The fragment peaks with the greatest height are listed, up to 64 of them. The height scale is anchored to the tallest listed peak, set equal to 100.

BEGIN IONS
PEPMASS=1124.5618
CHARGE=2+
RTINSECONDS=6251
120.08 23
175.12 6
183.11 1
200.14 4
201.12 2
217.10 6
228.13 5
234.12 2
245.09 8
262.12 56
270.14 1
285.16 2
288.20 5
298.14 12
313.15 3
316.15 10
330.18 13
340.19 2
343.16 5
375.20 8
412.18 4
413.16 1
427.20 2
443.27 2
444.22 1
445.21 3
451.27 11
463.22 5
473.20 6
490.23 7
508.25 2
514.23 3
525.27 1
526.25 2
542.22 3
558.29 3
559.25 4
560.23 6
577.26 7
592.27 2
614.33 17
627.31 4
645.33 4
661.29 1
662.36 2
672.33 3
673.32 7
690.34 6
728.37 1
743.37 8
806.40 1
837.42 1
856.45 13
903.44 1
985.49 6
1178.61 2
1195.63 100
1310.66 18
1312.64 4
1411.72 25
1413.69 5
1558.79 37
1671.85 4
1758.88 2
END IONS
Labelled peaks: y9 = 1195.63, b2 = 262.12, y12 = 1558.79, y11 = 1411.72, y10 = 1310.66, y4 = 614.33, y6 = 856.45, int IDS-H2O = 298.14, y3 = 451.27, int IDS = 316.15, b3 = 375.20, y5 = 743.37, b2-NH3 = 245.09, b4 = 490.23, b5 = 577.26, b6-NH3 = 673.32, y1 = 175.12, y7 = 985.49, b6 = 690.34, b5-NH3 = 560.23, b4-NH3 = 473.20, int NID = 343.16, int DSLF = 463.22, y2 = 288.20, int NI = 228.13, y13 = 1671.85, int NI-CO = 200.14, b5-H2O = 559.25, b6-H2O = 672.33, a2 = 234.12, int SL = 201.12, y14 = 1758.88, y9-NH3 = 1178.61, int PLE = 340.19, b7 = 837.42, int SL-H2O = 183.11
Putative peptide: FNIDSLFTDPLELEYYLR
Reliability: 99%
Chemical formula: C106H154N22O32 | Share of listed intensity explained: 80% | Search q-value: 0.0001 | From protein: Merozoite surface protein 1 (MSP1, Q8I0U8) | Organism: Plasmodium falciparum | Observed mass: 2247.109 Da | Order taken from the database: F1-N2, P10-L11

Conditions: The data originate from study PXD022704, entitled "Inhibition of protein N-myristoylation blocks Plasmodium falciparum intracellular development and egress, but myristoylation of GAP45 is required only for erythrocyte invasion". Sample organism: Plasmodium falciparum 3D7. Experimental condition: strain: 3D7; material: schizont-stage parasites (saponin-lysed infected erythrocytes); treatment: vehicle (DMSO); time: 11 hours labelling, 34 to 45 hours post-invasion; medium: RPMI 1640 with Albumax II; extract: YnMyr-labelled proteins, neutravidin enriched. Proteolysis was carried out with trypsin. Data were collected on Q Exactive.